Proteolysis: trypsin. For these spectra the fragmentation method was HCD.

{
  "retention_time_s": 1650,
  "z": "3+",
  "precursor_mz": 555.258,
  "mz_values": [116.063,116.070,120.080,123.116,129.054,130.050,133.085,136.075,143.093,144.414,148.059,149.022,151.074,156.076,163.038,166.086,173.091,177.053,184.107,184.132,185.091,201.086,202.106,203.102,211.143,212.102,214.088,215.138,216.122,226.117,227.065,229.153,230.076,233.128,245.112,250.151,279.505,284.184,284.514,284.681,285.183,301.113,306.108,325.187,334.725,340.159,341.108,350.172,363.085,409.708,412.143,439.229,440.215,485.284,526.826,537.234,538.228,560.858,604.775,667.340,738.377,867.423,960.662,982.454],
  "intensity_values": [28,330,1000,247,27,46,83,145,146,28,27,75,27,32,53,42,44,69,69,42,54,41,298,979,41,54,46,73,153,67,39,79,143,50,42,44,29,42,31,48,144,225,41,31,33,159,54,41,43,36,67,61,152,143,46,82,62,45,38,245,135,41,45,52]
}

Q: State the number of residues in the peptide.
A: 15 residues.

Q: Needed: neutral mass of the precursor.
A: M = (m/z − 1.00728) × 3 = 1662.752 Da.

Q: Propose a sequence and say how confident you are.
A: NPQVDIAEDNAFFPS, firm, 99%

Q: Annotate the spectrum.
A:
203.102 → y2
350.172 → y3
212.102 → b2
340.159 → b3
439.229 → b4
667.340 → b6
738.377 → b7
867.423 → b8
982.454 → b9
185.091 → y2-H2O
537.234 → b5-NH3
184.107 → a2
173.091 → int AE-CO
201.086 → int AE
226.117 → int PQ
230.076 → int DN
301.113 → int DNA
325.187 → int PQV
440.215 → int PQVD
120.080 → immonium F

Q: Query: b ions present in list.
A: b2, b3, b4, b6, b7, b8 and b9.

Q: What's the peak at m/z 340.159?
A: That peak, m/z 340.159, is b3: the first 3 residues (NPQ), charge 1+.

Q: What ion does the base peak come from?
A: The ion immonium F accounts for m/z 120.080: the immonium ion of phenylalanine.